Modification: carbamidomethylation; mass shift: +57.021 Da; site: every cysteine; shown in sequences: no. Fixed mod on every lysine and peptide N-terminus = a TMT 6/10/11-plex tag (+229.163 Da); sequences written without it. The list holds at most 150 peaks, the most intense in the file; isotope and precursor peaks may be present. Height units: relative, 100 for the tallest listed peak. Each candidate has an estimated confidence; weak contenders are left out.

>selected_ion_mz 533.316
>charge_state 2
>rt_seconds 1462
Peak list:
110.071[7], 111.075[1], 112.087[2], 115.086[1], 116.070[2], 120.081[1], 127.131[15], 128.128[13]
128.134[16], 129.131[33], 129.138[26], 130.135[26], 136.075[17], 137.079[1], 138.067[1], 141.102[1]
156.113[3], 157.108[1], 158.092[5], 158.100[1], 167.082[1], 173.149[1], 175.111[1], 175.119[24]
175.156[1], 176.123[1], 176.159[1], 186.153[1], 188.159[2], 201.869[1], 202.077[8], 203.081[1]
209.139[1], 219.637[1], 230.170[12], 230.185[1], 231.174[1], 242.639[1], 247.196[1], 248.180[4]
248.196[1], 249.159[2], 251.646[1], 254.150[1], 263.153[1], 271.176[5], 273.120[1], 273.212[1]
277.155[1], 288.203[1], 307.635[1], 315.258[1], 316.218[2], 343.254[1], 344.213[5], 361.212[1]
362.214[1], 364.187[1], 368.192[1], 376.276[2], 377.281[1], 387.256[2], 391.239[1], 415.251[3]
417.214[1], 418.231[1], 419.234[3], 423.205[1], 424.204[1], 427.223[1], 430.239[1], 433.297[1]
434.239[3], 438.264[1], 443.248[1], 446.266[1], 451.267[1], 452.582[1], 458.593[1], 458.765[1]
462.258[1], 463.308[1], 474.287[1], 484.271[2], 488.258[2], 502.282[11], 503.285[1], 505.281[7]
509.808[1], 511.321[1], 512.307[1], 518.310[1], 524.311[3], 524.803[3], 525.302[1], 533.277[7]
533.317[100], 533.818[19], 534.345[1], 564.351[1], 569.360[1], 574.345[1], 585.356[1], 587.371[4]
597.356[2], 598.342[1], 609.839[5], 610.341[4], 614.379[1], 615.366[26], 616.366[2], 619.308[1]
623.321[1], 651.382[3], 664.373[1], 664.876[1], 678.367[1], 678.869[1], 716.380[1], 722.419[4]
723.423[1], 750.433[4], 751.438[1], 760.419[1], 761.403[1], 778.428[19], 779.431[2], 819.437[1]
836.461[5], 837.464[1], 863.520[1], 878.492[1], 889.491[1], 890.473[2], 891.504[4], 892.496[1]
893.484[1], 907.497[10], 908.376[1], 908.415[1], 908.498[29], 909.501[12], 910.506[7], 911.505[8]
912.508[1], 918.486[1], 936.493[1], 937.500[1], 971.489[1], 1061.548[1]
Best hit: NASLYLR 99%
Chemical formula: C45[13C]4H81N12[15N]O13 | Calculated monoisotopic mass: 1064.6181 Da | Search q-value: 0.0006 | Stretches of unproven order: none
Peak assignments: 533.317 (prec++) | 129.131 (reporter ion) | 129.138 (reporter ion) | 130.135 (reporter ion) | 615.366 (b4) | 175.119 (y1) | 778.428 (b5) | 533.818 (prec++ isotope) | 136.075 (imm. Y) | 128.134 (reporter ion) | 127.131 (reporter ion) | 128.128 (reporter ion) | 230.170 (intact tag) | 502.282 (b3) | 158.092 (y1-NH3) | 271.176 (y2-NH3) | 344.213 (b1) | 722.419 (y6) | 750.433 (a5) | 587.371 (a4) | 891.504 (b6) | 524.803 (prec-NH3++) | 415.251 (b2) | 524.311 (prec-H2O++) | 434.239 (y3-NH3) | 651.382 (y5) | 597.356 (b4-H2O) | 112.087 (imm. R-NH3) | 779.431 (b5 isotope) | 616.366 (b4 isotope) | 484.271 (b3-H2O) | 249.159 (int(LY-CO)) | 387.256 (a2) | 316.218 (a1) | 288.203 (y2) | 451.267 (y3) | 231.174 (intact tag isotope) | 564.351 (y4) | 137.079 (imm. Y isotope) | 525.302 (prec-NH3++ isotope) | 157.108 (y1-H2O) | 277.155 (int(LY)) | 863.520 (a6) | 364.187 (int(SLY)) | 503.285 (b3 isotope) | 761.403 (b5-NH3) | 474.287 (a3) | 598.342 (b4-NH3) | 751.438 (a5 isotope) | 176.123 (y1 isotope) | 723.423 (y6 isotope) | 760.419 (b5-H2O)

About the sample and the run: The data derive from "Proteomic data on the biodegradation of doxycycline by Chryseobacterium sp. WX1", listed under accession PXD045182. The sample was taken from Chryseobacterium sp. P567. The sample: strain: WX1; material: cells; time: 24 h; medium: doxycycline degradation medium. Peptides were produced with trypsin as the protease. Instrument: Orbitrap Exploris 480 (fragmentation by HCD).